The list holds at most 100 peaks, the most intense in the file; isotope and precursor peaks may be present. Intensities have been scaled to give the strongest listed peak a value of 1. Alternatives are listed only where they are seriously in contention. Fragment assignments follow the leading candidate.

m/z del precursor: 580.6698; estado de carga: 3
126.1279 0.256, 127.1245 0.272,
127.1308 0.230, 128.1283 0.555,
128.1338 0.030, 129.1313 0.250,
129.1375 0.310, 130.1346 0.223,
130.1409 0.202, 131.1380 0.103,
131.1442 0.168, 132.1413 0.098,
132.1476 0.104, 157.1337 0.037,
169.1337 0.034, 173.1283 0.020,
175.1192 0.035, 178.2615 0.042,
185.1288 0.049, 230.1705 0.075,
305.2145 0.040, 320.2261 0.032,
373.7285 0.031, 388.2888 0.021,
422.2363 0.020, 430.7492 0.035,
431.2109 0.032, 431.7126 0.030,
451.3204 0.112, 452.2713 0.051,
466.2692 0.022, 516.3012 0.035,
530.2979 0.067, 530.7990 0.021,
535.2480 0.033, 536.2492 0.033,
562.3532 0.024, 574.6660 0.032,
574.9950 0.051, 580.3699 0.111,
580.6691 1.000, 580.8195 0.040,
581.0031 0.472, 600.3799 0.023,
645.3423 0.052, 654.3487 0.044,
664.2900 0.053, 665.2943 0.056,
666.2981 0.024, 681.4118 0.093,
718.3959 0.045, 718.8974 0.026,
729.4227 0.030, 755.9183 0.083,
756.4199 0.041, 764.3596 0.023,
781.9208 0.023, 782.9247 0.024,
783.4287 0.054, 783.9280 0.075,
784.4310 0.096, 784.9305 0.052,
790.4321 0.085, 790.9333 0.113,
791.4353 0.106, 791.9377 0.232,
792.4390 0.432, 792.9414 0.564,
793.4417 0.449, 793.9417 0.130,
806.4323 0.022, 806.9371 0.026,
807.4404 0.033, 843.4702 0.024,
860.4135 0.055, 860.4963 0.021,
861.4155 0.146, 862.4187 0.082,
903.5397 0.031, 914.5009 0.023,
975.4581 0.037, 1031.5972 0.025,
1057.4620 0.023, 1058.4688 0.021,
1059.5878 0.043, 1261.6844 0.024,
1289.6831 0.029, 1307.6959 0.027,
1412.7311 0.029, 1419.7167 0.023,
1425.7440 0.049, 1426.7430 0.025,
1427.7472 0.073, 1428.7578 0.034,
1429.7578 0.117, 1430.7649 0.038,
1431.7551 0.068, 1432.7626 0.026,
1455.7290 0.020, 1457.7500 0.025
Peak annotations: 451.3204 y1 +K(+304.21), 681.4118 y3 +TE, 373.7285 b4++, 860.4963 b5 +N, 430.7492 b5++, 466.2692 b6++ +A, 1059.5878 b7 +Q, 530.2979 b7++, 1289.6831 b9 +TE, 645.3423 b9++, 562.3532 y2-H2O, 792.4390 y4-NH3, 600.3799 b3-NH3, 729.4227 b4-NH3, 843.4702 b5-NH3, 422.2363 b5-NH3++, 914.5009 b6-NH3, 1031.5972 a7, 1261.6844 a9, 574.6660 prec-H2O+++, 574.9950 prec-NH3+++, 580.6691 prec+++, 305.2145 cleaved tag, 126.1279 reporter, 127.1245 reporter, 127.1308 reporter, 128.1283 reporter, 128.1338 reporter, 129.1313 reporter, 129.1375 reporter, 130.1346 reporter, 130.1409 reporter, 131.1380 reporter, 131.1442 reporter, 132.1413 reporter, 132.1476 reporter, 530.7990 b7++ 13C, 581.0031 prec+++ 13C
Likeliest peptide: (+304.21)-RVGENAQTEK(+304.21) - 0.99
Mods: a TMTpro tag on the N-terminus and a TMTpro tag on K10 | Formula: C61[13C]14H128N18[15N]4O24 | Calculated monoisotopic mass: 1738.9823 Da | Explained intensity: 57% | Backbone bonds with an ion: 5 of 9 | Observed mass: 1738.988 Da | Order taken from the database: R1-E4, T8-E9

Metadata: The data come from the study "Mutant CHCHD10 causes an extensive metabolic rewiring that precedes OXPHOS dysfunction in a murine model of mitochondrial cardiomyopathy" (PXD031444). Biological source: Mus musculus. Recorded for this sample: material: heart. Protein cleavage by trypsin. Instrument = Orbitrap Fusion Lumos; fragmentation = HCD.